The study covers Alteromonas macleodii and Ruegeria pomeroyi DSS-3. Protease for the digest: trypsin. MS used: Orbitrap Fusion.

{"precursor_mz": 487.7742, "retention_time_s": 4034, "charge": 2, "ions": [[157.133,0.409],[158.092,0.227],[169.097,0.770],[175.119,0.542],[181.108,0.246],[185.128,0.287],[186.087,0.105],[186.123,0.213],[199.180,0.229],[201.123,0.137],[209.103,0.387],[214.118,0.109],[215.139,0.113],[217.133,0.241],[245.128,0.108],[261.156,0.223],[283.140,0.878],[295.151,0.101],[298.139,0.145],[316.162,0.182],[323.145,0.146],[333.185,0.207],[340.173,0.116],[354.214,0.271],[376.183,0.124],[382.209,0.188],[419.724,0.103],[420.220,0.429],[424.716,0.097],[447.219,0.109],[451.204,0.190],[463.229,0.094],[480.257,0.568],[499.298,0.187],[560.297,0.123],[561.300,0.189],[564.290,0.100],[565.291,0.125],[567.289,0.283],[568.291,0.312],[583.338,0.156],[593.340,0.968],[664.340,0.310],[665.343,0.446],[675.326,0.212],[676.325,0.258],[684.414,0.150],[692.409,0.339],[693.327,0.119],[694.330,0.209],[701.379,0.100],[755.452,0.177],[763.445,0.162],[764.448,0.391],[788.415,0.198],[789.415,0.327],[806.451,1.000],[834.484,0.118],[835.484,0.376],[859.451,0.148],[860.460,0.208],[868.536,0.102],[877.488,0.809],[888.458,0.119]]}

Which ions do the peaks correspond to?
[(806.451, "y7"), (593.340, "y5"), (283.140, "b3"), (877.488, "y8"), (169.097, "b2"), (480.257, "y4"), (175.119, "y1"), (692.409, "y6"), (354.214, "a4"), (158.092, "y1-NH3"), (186.123, "int NV-CO"), (860.460, "y8-NH3"), (333.185, "y3"), (382.209, "b4"), (316.162, "y3-NH3"), (214.118, "int NV"), (186.087, "int AN"), (463.229, "y4-NH3")]

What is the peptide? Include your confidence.
PANVLFSAR - 0.99

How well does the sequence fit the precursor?
Theory gives m/z 487.7745; the error is then -0.7 ppm.

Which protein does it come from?
D-isomer specific 2-hydroxyacid dehydrogenase family protein (SPO0415, Q5LWC7, Ruegeria pomeroyi), residues 2 to 10.